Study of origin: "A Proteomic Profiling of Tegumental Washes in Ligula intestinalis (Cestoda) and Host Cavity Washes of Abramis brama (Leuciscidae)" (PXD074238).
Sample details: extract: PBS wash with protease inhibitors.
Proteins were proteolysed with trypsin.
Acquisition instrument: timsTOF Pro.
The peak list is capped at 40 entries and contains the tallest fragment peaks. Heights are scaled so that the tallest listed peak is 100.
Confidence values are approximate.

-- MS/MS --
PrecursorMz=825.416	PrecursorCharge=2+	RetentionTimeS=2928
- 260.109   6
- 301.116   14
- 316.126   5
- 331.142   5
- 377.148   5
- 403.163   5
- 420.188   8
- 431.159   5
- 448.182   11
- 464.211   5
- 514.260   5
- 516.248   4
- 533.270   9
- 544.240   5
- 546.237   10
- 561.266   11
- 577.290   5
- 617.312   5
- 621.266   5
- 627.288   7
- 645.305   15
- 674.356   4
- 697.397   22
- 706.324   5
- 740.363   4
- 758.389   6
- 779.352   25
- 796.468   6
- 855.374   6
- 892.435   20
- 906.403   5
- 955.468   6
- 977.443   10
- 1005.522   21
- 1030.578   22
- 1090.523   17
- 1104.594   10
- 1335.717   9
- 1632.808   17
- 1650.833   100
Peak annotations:
b3	260.11
b4	331.14
y4	464.21
b6	546.24
y5	577.29
a7	617.31
b7-H2O	627.29
b7	645.31
b8	758.39
y7	779.35
y8	892.44
y9	1005.52
y10	1104.59
Top hit: AMGASQVIISDLSSDR (confidence 99%)
Modifications: none
Formula: C67H116N20O26S
Calculated monoisotopic mass: 1648.8090 Da
Explained intensity: 30%
Cleavages seen: 8 of 15
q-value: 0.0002
Observed mass: 1648.817 Da
Stretches of unproven order: A1-G3, S5-Q6, S10-D11, S13-R16
Probable co-eluting peptide: WEGTFPHVPNITPR (2+), giving b5 621.27, y6 697.40, y7 796.47, b7 855.37, y9 1030.58, y12 1335.72